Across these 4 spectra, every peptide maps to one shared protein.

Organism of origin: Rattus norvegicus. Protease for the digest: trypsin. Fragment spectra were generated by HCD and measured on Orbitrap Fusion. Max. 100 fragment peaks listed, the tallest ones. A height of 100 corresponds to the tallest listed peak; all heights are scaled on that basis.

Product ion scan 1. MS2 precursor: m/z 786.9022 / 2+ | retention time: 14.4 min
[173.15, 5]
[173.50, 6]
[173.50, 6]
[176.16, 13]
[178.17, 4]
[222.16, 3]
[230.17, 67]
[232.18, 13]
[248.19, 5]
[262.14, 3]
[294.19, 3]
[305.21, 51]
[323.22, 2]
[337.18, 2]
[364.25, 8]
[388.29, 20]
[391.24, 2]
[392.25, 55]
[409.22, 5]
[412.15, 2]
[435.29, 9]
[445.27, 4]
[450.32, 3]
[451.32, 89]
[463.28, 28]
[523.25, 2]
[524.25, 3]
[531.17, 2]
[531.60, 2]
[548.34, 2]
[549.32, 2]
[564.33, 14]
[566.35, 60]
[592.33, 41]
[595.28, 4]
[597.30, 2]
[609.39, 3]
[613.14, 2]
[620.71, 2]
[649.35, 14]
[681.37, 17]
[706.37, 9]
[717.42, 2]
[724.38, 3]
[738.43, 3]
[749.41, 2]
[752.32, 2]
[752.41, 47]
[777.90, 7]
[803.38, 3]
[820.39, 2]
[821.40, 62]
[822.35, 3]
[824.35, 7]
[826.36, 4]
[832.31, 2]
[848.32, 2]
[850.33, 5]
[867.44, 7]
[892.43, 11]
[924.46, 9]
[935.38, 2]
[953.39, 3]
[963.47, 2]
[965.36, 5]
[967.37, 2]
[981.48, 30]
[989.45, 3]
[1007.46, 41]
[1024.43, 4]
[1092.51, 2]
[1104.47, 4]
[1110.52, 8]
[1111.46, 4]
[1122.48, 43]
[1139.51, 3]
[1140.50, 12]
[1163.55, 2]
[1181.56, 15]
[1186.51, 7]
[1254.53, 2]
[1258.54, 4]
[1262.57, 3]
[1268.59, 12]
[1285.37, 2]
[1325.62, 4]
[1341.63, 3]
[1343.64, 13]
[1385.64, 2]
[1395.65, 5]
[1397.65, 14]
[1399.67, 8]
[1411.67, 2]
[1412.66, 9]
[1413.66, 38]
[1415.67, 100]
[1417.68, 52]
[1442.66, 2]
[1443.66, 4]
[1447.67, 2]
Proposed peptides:
1) (+304.21)-SAEGGDADDK(+304.21) (0.99)
Fragment annotation: 451.32: y1, 566.35: y2, 681.37: y3, 752.41: y4, 867.44: y5, 924.46: y6, 981.48: y7, 1110.52: y8, 1181.56: y9, 392.25: b1, 463.28: b2, 592.33: b3, 649.35: b4, 706.37: b5, 821.40: b6, 892.43: b7, 1007.46: b8, 1122.48: b9, 548.34: y2-H2O, 549.32: y2-NH3, 963.47: y7-H2O, 1092.51: y8-H2O, 1163.55: y9-H2O, 445.27: b2-H2O, 803.38: b6-H2O, 989.45: b8-H2O, 1104.47: b9-H2O, 364.25: a1, 435.29: a2, 564.33: a3, 777.90: precursor-H2O++, 305.21: whole tag

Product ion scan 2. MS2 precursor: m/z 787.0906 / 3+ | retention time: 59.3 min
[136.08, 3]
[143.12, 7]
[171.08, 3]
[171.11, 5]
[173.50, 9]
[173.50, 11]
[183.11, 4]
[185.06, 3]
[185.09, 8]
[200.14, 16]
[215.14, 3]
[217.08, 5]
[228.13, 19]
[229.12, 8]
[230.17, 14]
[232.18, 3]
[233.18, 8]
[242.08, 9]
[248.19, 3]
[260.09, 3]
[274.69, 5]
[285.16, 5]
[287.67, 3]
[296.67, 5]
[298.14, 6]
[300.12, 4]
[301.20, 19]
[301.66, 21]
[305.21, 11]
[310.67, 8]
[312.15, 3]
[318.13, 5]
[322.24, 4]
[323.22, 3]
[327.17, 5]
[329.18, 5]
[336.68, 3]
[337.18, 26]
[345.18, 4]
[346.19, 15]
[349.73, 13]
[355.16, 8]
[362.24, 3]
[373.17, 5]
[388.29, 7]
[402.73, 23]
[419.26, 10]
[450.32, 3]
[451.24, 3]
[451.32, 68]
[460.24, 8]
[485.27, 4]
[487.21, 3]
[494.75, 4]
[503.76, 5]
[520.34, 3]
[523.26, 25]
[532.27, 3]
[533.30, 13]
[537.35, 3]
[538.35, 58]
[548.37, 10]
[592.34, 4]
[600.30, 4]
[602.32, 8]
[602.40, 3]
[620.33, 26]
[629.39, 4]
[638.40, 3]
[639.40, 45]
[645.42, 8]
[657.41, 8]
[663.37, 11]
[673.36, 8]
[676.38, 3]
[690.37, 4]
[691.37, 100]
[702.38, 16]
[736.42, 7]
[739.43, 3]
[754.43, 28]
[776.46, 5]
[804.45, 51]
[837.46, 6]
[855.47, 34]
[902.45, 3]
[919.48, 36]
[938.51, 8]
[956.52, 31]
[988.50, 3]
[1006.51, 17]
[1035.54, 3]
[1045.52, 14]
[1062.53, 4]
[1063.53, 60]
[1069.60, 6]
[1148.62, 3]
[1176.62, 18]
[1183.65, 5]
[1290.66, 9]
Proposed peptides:
1) (+304.21)-NNSAIDSGINLTTDTSK(+304.21) (0.99)
Fragment annotation: 451.32: y1, 538.35: y2, 639.40: y3, 754.43: y4, 855.47: y5, 956.52: y6, 1069.60: y7, 1183.65: y8, 419.26: b1, 533.30: b2, 620.33: b3, 691.37: b4, 804.45: b5, 919.48: b6, 1006.51: b7, 1063.53: b8, 1176.62: b9, 1290.66: b10, 520.34: y2-H2O, 736.42: y4-H2O, 837.46: y5-H2O, 938.51: y6-H2O, 602.32: b3-H2O, 673.36: b4-H2O, 902.45: b6-NH3, 988.50: b7-H2O, 1045.52: b8-H2O, 663.37: a4, 776.46: a5, 1035.54: a8, 1148.62: a9, 143.12: internal GI-CO, 171.11: internal GI, 200.14: internal IN-CO, 215.14: internal LT, 217.08: internal TD, 228.13: internal IN, 229.12: internal ID, 242.08: internal DSG-H2O, 260.09: internal DSG, 285.16: internal GIN, 300.12: internal TTD-H2O, 318.13: internal TTD, 329.18: internal NLT, 373.17: internal IDSG, 305.21: whole tag

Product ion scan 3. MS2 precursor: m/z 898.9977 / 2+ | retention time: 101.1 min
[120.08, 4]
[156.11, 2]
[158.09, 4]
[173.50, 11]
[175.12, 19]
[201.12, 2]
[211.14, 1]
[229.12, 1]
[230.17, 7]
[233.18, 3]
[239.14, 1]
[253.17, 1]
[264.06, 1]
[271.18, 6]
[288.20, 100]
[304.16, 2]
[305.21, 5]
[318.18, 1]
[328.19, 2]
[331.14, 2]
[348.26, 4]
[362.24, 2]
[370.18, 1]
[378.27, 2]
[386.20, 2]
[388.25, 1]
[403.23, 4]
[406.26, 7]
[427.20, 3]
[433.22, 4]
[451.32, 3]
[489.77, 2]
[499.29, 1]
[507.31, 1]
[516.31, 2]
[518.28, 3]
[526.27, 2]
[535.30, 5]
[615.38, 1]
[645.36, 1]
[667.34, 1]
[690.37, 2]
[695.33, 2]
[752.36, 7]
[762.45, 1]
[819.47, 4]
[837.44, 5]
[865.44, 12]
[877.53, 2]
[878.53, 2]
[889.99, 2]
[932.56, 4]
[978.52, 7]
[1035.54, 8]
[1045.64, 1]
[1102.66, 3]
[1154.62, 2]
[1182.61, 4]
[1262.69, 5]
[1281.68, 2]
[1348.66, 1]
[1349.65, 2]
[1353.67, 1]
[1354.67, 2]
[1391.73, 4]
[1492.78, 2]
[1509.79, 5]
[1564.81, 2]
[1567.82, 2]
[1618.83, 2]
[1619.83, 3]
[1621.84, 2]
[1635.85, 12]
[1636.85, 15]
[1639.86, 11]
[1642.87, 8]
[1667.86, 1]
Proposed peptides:
1) (+304.21)-TEC(+57.02)GLLGFVLDLR (0.99)
Fragment annotation: 175.12: y1, 288.20: y2, 403.23: y3, 516.31: y4, 615.38: y5, 762.45: y6, 819.47: y7, 932.56: y8, 1045.64: y9, 1102.66: y10, 1262.69: y11, 1391.73: y12, 406.26: b1, 535.30: b2, 695.33: b3, 752.36: b4, 865.44: b5, 978.52: b6, 1035.54: b7, 1182.61: b8, 1281.68: b9, 1509.79: b11, 158.09: y1-NH3, 271.18: y2-NH3, 386.20: y3-NH3, 499.29: y4-NH3, 378.27: a1, 507.31: a2, 667.34: a3, 837.44: a5, 1154.62: a8, 889.99: precursor-H2O++, 201.12: internal LD-CO, 229.12: internal LD, 304.16: internal GFV, 318.18: internal LGF, 328.19: internal VLD, 331.14: internal C(+57.02)GL, 120.08: Imm-F, 305.21: whole tag

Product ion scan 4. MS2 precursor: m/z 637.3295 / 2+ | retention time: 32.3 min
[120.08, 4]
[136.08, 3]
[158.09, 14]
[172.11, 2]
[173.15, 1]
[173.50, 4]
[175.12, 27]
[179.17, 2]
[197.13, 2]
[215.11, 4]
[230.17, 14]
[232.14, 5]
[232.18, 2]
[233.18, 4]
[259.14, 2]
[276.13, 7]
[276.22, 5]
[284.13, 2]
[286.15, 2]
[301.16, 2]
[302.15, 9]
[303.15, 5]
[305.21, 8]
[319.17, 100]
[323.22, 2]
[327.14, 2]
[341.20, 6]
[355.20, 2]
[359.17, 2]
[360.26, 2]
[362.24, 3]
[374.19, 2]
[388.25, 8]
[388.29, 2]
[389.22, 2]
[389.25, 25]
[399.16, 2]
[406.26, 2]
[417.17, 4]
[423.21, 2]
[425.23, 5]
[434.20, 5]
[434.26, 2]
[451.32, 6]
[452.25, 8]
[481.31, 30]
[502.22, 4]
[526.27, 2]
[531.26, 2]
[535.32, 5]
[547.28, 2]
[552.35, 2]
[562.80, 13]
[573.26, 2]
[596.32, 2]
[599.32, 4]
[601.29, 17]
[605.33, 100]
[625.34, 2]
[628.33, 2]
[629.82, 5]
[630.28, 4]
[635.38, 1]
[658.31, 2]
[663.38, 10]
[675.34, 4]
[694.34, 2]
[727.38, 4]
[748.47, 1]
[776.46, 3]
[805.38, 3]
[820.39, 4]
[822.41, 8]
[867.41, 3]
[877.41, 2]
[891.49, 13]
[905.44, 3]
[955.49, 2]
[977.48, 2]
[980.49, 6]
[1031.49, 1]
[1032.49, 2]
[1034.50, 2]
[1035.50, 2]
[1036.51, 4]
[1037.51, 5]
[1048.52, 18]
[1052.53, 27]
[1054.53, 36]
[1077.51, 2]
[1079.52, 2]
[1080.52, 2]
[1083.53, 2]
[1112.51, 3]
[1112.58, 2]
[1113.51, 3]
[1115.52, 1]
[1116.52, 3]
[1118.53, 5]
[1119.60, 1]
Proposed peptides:
1) (+304.21)-M(+15.99)FQIDSGR (0.99)
Fragment annotation: 175.12: y1, 232.14: y2, 319.17: y3, 434.20: y4, 547.28: y5, 675.34: y6, 822.41: y7, 452.25: b1, 599.32: b2, 727.38: b3, 955.49: b5, 158.09: y1-NH3, 215.11: y2-NH3, 301.16: y3-H2O, 302.15: y3-NH3, 417.17: y4-NH3, 658.31: y6-NH3, 805.38: y7-NH3, 535.32: b2-CH4SO, 663.38: b3-CH4SO, 776.46: b4-CH4SO, 891.49: b5-CH4SO, 605.33: precursor-CH4SO++, 389.22: internal FQI, 120.08: Imm-F, 305.21: whole tag

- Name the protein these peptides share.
  Plasma membrane calcium-transporting ATPase 2 (Atp2b2, P11506).

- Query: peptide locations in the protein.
  SAEGGDADDK (364-373), TECGLLGFVLDLR (569-581), MFQIDSGR (976-983), NNSAIDSGINLTTDTSK (1209-1225).

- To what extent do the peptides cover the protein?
  Covered: 48 of 1243 residues = 4%.